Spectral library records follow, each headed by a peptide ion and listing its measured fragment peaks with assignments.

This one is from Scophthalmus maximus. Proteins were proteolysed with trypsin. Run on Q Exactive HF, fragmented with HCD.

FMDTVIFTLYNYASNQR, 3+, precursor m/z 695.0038
{110.071, 4} {120.081, 47}[imm(F)] {120.091, 5}
{129.102, 6} {136.076, 100}[imm(Y)] {147.113, 10}
{159.091, 5} {173.128, 7}[internal TV-CO] {175.120, 12}[y1]
{185.092, 4} {187.145, 9}[internal TL-CO] {201.124, 14}[internal TV]
{203.118, 19} {215.140, 7}[internal TL] {225.970, 9}
{231.114, 6} {249.159, 5} {250.120, 10}[internal YN-CO]
{251.122, 25}[a2] {278.114, 12}[internal YN] {298.139, 5}[internal DTV-H2O]
{316.150, 5}[internal DTV] {344.197, 7} {394.142, 8}[b3]
{417.220, 5}[y3] {469.228, 20} {495.190, 6}[b4]
{504.253, 37}[y4] {566.262, 5}[a5] {575.288, 55}[y5]
{582.314, 21} {594.262, 10}[b5] {603.344, 7}
{624.309, 5} {659.335, 5} {675.834, 5}
{689.332, 7}[precursor-NH3+++] {690.325, 4} {707.344, 13}[b6]
{734.365, 6} {735.392, 8} {738.353, 42}[y6]
{791.392, 4} {793.419, 5} {804.407, 5}
{805.432, 8} {806.408, 5} {835.377, 11}[y7-NH3]
{836.412, 6}[b7-H2O] {852.397, 56}[y7] {919.465, 18}
{934.412, 5} {937.453, 11}[b8-H2O] {949.459, 6}
{998.425, 17}[y8-NH3] {1015.460, 41}[y8] {1016.449, 20}
{1017.465, 6} {1051.516, 5} {1128.548, 8}[y9]
{1129.559, 8}[y9 M+1] {1195.579, 10} {1229.595, 7}[y10]
{1377.666, 4}
ID confidence: secure, 99%

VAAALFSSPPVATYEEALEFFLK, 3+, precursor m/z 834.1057
{120.081, 68}[imm(F)] {129.103, 23}[y1-H2O] {130.086, 17}[y1-NH3]
{136.076, 100}[imm(Y)] {138.055, 15} {143.118, 20}[a2]
{147.113, 57}[y1] {171.112, 34}[b2] {175.119, 14}
{219.080, 18} {237.124, 18}[internal TY-CO] {242.150, 46}[b3]
{260.197, 25}[y2] {265.119, 20}[internal TY] {293.114, 15}[internal YE]
{294.182, 15}[internal PPV] {313.188, 39}[b4] {318.146, 23}
{327.202, 29}[internal AAAL] {355.235, 14} {365.216, 17}[internal PPVA]
{398.277, 16}[a5] {407.266, 26}[y3] {417.220, 14}
{426.274, 31}[b5] {448.256, 20} {466.269, 13}[internal PPVAT]
{504.267, 16} {554.336, 40}[y4] {573.338, 17}[b6]
{679.344, 23} {683.375, 45}[y5] {686.335, 21}[y11-H2O++]
{711.384, 13} {729.394, 27}[b8-H2O] {747.405, 17}[b8]
{752.406, 14} {758.378, 16} {796.461, 43}[y6]
{825.435, 21} {867.500, 43}[y7] {868.468, 44}
{868.948, 20}[y15-NH3++] {873.468, 19} {877.457, 57}[y15++]
{903.462, 15} {972.529, 17} {996.545, 63}[y8]
{998.532, 13} {1016.523, 18} {1040.563, 18}[b11]
{1125.581, 72}[y9] {1127.573, 24} {1129.612, 13}
{1194.638, 13}[b13-H2O] {1232.622, 16} {1288.640, 32}[y10]
{1289.661, 22} {1371.660, 13} {1379.666, 15}
{1389.683, 23}[y11] {1390.705, 21} {1460.736, 15}[y12]
{1461.750, 19}[y12 M+1]
ID confidence: secure, 99%

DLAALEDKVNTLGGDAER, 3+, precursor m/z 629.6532
{110.072, 22} {120.081, 50} {129.103, 45}
{130.086, 11} {136.077, 22} {143.118, 15}
{147.113, 32} {159.092, 17} {173.129, 32}
{175.120, 31}[y1] {185.167, 12} {199.182, 16}
{200.142, 15} {201.124, 100}[a2] {225.963, 20}
{225.986, 11} {229.119, 54}[b2] {233.166, 13}
{272.174, 11} {274.120, 25} {300.159, 35}[b3]
{302.116, 36} {371.196, 20}[b4] {375.199, 15}[y3]
{604.269, 78}[y6] {620.323, 13} {624.000, 19}
{624.665, 11} {638.346, 13} {680.310, 36}
{680.796, 49} {693.348, 18}[y13-H2O++] {702.351, 19}[y13++]
{717.350, 22}[y7] {736.847, 14} {758.895, 28}[y14++]
{787.906, 14} {794.413, 44}[y15++] {820.907, 12}[y16-H2O++]
{829.934, 38}[y16++] {843.416, 14} {932.452, 28}[y9]
{1031.508, 15}[y10] {1241.729, 11} {1620.036, 11}
ID confidence: secure, 99%

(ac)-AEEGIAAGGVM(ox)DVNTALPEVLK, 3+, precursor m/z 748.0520
{110.072, 20} {114.055, 16}[b1] {120.081, 100}
{129.102, 55}[y1-H2O] {136.076, 79} {143.118, 19}
{147.113, 26}[y1] {159.091, 48} {173.129, 33}
{175.119, 38} {183.150, 19} {187.071, 14}
{187.144, 20} {197.129, 16} {201.125, 23}
{212.104, 16} {213.161, 14} {214.120, 16}[internal GGV]
{215.140, 22} {216.099, 15} {225.970, 31}
{229.118, 14} {243.099, 26}[b2] {259.092, 16}
{260.198, 14}[y2] {261.158, 14} {316.114, 13}[internal EEG]
{326.170, 14}[internal PEV] {372.140, 27}[b3] {429.161, 86}[b4]
{541.286, 14} {542.249, 25}[b5] {585.363, 68}[y5]
{613.288, 24}[b6] {677.337, 24} {696.326, 16}
{699.394, 15} {712.353, 16} {739.368, 32}
{742.747, 18} {763.372, 21} {769.482, 20}[y7]
{784.393, 15} {795.412, 16} {813.425, 16}
{825.415, 16} {841.435, 22} {842.449, 32}[y17-NH3++]
{844.409, 15} {859.911, 29} {864.434, 14}
{870.529, 17}[y8] {909.433, 14} {930.486, 16}
{942.494, 31} {966.500, 22} {967.526, 17}
{984.564, 57}[y9] {991.539, 25} {1015.000, 24}
{1023.506, 17} {1081.557, 17} {1126.559, 15}
{1198.629, 14}
ID confidence: probable, 90%

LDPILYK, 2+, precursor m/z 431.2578
{112.112, 3} {117.037, 8} {120.081, 18}
{129.102, 17}[y1-H2O] {130.066, 4} {130.086, 9}[y1-NH3]
{131.117, 8} {136.076, 5}[imm(Y)] {143.118, 12}
{147.113, 20}[y1] {157.133, 9} {159.092, 2}
{173.128, 3} {175.119, 11} {183.113, 33}
{183.148, 24}[internal PI-CO] {199.182, 4} {201.123, 53}[a2]
{211.144, 27}[internal PI] {217.098, 5} {225.968, 4}
{229.119, 38}[b2] {233.167, 3} {234.123, 31}
{246.127, 2} {249.159, 9}[internal LY-CO] {262.117, 9}
{277.154, 4}[internal LY] {288.203, 13} {292.167, 4}[y2-H2O]
{310.176, 27}[y2] {313.155, 3} {317.202, 75}[y5++]
{324.228, 28}[internal PIL] {325.190, 3} {326.173, 7}[b3]
{358.174, 2} {375.198, 18} {379.713, 4}
{403.232, 5} {414.718, 6} {421.755, 5}
{423.261, 34}[y3] {439.256, 3}[b4] {459.297, 8}
{487.285, 8} {488.284, 35} {490.264, 3}
{502.298, 3} {505.298, 3} {536.344, 16}[y4]
{543.292, 3} {584.378, 9} {601.366, 38}
{615.380, 2} {617.333, 3} {633.397, 100}[y5]
{646.366, 3} {661.400, 2} {671.338, 7}
{690.387, 3} {748.425, 21}[y6] {758.416, 10}
{765.418, 2}
ID confidence: secure, 99%